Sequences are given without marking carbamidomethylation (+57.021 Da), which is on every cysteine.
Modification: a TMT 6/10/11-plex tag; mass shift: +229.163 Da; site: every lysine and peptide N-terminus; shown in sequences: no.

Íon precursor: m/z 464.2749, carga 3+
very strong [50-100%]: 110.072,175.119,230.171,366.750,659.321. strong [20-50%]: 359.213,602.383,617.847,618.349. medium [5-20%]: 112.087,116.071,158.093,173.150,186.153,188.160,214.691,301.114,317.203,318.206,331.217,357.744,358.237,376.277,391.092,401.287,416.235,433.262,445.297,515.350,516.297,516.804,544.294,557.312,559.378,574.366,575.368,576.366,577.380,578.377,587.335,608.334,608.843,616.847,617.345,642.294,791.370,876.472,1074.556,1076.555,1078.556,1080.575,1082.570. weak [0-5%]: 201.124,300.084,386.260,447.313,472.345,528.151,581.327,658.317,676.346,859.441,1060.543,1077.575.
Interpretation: EGQDISKR [0.99]
Molecular formula: C53[13C]8H105N15[15N]2O19; Calculated monoisotopic mass: 1389.7982 Da; Bonds covered: 6 of 7; Protein match: Titin (Ttn, A2ASS6); Position in protein: 31962-31969; Organism: Mus musculus; Measured neutral mass: 1389.803 Da
Interpreted peaks:
175.119 y1+
366.750 y4++
516.804 y7++
359.213 b1+
416.235 b2+
544.294 b3+
659.321 b4+
859.441 b6+
158.093 y1-NH3+
515.350 y2-NH3+
602.383 y3-NH3+
357.744 y4-H2O++
358.237 y4-NH3++
642.294 b4-NH3+
331.217 a1+
516.297 a3+
201.124 IS internal
301.114 GQD internal
445.297 SK internal
112.087 immonium R-NH3
230.171 intact tag

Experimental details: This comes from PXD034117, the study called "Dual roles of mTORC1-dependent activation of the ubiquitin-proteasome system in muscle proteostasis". Derived from Mus musculus. Experimental condition: material: skeletal muscle. Digestion enzyme: trypsin. Source instrument: Q Exactive HF.